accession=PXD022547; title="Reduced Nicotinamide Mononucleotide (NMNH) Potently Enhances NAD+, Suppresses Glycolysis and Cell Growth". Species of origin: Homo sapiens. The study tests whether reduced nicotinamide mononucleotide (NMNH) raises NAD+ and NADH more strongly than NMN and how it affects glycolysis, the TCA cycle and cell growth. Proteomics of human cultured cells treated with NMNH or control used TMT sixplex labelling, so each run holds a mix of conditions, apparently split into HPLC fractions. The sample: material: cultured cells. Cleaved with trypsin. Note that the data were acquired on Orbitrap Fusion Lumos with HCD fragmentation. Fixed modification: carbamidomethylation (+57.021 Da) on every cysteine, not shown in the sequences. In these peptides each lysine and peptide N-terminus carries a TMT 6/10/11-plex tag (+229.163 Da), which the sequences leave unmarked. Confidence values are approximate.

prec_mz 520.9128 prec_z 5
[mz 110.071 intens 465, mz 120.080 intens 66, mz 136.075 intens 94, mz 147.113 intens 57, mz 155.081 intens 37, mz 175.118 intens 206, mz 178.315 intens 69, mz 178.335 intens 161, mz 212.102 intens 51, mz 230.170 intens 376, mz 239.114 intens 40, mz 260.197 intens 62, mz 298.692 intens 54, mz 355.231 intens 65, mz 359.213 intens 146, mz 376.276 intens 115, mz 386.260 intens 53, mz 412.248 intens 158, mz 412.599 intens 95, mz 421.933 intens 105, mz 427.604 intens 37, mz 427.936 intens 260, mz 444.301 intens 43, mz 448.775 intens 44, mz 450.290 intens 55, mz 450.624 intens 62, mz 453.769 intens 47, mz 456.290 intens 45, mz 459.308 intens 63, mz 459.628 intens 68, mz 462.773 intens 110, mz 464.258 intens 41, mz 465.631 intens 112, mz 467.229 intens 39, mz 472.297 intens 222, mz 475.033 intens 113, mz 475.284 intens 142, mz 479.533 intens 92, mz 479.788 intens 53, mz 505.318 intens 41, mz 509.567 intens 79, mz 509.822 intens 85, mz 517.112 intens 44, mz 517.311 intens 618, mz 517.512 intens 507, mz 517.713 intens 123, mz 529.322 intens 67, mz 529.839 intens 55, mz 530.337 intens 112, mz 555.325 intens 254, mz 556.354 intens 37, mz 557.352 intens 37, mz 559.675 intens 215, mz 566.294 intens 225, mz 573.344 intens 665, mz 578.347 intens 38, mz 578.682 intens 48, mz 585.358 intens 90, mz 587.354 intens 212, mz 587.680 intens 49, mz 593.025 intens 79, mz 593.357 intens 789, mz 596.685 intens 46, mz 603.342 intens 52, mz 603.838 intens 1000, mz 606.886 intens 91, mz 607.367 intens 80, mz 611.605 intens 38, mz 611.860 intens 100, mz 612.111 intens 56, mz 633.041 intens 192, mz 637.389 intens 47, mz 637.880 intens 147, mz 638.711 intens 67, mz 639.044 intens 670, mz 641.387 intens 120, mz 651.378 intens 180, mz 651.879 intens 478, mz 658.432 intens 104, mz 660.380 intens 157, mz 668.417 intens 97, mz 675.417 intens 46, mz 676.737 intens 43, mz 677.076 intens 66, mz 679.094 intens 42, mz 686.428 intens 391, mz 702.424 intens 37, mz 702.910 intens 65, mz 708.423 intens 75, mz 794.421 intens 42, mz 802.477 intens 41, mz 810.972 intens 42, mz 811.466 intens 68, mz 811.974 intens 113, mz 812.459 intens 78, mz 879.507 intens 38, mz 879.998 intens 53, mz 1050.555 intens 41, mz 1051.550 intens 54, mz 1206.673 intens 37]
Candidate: EITIHTKLPAKDVYER
How sure: very high, 99%
Elemental formula: C110[13C]12H201N26[15N]3O32; Calculated mass: 2599.5306 Da; Precursor error: -1.1 ppm; Bonds covered: 11 of 15; Protein match: Podocalyxin (PODXL, O00592); Location: 412-427; Protein's organism: Homo sapiens; Measured neutral mass: 2599.528 Da; Order not shown by the fragments: P9-D12, Y14-E15
Ions assigned:
603.838 → y8²⁺
593.357 → y11³⁺
639.044 → y12³⁺
573.344 → b3
517.311 → precursor-H2O⁵⁺
517.512 → precursor-NH3⁵⁺
110.071 → imm. H
686.428 → b4
230.170 → intact tag
427.936 → b7³⁺
566.294 → y4
472.297 → b2
559.675 → y10³⁺
175.118 → y1
651.378 → y9-H2O²⁺
412.248 → b5²⁺
660.380 → y9²⁺
359.213 → b1
517.713 → precursor-NH3⁵⁺+i
641.387 → int. PAKD
465.631 → b8³⁺
462.773 → b6²⁺
658.432 → a4
668.417 → b4-H2O
136.075 → imm. Y
677.076 → y13³⁺+i
453.769 → b6-H2O²⁺
444.301 → a2
676.737 → y13³⁺
679.094 → b12³⁺
239.114 → int. HT
467.229 → y3
1206.673 → y8